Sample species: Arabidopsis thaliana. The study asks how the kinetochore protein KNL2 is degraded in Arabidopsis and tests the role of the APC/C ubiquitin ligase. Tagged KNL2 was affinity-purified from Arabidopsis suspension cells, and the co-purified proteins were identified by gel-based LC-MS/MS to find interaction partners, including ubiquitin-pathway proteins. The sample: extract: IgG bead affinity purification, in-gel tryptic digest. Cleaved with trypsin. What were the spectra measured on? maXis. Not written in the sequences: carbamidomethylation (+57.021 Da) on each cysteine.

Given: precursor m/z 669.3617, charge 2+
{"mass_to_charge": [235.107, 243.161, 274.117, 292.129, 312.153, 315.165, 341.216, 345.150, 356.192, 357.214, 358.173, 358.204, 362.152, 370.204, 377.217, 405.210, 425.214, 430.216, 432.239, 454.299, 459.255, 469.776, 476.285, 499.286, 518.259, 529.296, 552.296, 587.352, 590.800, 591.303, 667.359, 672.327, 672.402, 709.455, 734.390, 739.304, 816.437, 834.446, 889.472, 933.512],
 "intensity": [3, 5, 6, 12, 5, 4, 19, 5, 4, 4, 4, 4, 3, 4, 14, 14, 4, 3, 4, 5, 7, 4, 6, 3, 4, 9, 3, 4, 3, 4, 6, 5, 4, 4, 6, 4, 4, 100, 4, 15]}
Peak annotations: [(834.446, "y8"), (933.512, "y9"), (377.217, "a4"), (405.210, "b4"), (292.129, "b3"), (274.117, "b3-H2O"), (816.437, "y8-H2O"), (357.214, "SGLV internal"), (358.204, "y3-NH3"), (235.107, "b2")]
Ranking:
  FSGLVPASFGSLR | strong
Mods: none; Molecular formula: C62H96N16O17; Error: -3.8 ppm; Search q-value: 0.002; Measured neutral mass: 1336.709 Da; Order not shown by the fragments: F1-S2, P6-R13